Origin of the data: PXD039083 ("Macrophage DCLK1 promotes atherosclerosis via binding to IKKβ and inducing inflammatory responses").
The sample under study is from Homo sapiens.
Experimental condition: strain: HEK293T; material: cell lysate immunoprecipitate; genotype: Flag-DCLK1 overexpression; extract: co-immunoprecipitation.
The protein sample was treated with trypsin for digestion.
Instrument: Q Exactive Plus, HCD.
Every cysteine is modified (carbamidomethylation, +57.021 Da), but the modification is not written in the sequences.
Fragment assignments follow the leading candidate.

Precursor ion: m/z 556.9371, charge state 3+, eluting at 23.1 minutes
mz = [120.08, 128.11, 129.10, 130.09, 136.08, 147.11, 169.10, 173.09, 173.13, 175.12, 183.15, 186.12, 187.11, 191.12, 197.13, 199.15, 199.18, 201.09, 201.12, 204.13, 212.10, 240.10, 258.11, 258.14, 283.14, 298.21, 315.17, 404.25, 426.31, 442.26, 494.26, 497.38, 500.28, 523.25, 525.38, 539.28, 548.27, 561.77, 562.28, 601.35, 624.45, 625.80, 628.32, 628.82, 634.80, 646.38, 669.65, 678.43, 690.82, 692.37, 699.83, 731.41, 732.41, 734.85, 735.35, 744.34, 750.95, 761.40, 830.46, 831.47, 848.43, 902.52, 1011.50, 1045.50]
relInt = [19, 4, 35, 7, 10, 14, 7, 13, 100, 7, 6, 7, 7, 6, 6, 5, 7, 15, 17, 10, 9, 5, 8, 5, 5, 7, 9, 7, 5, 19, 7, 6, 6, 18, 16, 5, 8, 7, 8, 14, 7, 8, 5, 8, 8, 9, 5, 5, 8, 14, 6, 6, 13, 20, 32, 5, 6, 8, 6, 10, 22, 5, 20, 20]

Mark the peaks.
y1 (147.11), y3 (404.25), y5 (646.38), y6 (761.40), y7 (848.43), y8 (1011.50), y10(2+) (634.80), y12(2+) (734.85), b2 (201.12), y1-H2O (129.10), y1-NH3 (130.09), y2-H2O (258.14), y9-NH3(2+) (561.77), y10-H2O(2+) (625.80), y11-NH3(2+) (690.82), a2 (173.13), Y immonium (136.08), y9-NH3(2+) 13C (562.28), y12(2+) 13C (735.35)

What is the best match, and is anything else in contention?
1) SIAEEQYSDLEKEK, 0.99

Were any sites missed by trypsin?
No cut occurred after K12, so the count is 1.

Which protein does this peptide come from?
Rho-associated protein kinase 2 (ROCK2, O75116), residues 930 to 943.

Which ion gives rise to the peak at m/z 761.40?
m/z 761.40 is due to y6, that is, the last 6 residues (DLEKEK), charge 1+.

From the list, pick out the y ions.
y1, y3, y5, y6, y7, y8, y10 and y12.